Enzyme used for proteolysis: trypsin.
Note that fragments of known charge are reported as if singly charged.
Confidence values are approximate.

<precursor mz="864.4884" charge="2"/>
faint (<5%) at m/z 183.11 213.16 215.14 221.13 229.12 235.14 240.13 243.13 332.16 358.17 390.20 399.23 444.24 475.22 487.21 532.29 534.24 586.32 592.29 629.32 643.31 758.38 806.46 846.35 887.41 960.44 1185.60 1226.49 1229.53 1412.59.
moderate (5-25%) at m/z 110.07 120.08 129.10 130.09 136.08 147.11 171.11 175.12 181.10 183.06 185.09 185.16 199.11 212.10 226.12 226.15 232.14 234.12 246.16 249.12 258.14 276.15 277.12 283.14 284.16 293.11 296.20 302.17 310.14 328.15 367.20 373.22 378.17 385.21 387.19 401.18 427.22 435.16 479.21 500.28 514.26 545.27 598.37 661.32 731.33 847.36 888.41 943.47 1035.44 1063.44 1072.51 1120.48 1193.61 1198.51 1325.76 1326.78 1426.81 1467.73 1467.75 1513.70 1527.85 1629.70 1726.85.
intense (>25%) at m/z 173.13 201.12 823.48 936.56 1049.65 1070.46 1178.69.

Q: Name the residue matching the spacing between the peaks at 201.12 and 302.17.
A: That is a gap of 101.05, so it matches threonine (T) (residue mass 101.05).

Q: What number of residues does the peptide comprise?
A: It has 15 residues.

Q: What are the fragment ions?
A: {"F immonium": 120.08, "a2": 173.13, "y1": 175.12, "b2-H2O": 183.11, "b2": 201.12, "b3-H2O": 284.16, "b3": 302.17, "y3": 373.22, "int. TFE": 378.17, "b4-H2O": 385.21, "int. FEI": 390.20, "int. TTFE": 479.21, "y5": 598.37, "b6-H2O": 661.32, "y7": 823.48, "y8": 936.56, "y9": 1049.65, "y10": 1178.69, "y11": 1325.76, "y12": 1426.81, "y13": 1527.85}

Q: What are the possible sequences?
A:
- SITTFEILPQPKPTR - near certain

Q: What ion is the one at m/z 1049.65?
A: The peak at m/z 1049.65 is the ion y9, which here means the last 9 residues (ILPQPKPTR), charge 1+.

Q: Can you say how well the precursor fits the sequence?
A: +0.3 ppm, based on a calculated m/z of 864.4882.

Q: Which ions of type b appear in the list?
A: b2 and b3.

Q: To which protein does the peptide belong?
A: glutamate synthase (NADH) (LOC118262156, A0A9R0EEA1, Spodoptera frugiperda), residues 1864 to 1878; the same sequence is also encoded elsewhere (other genes: 1).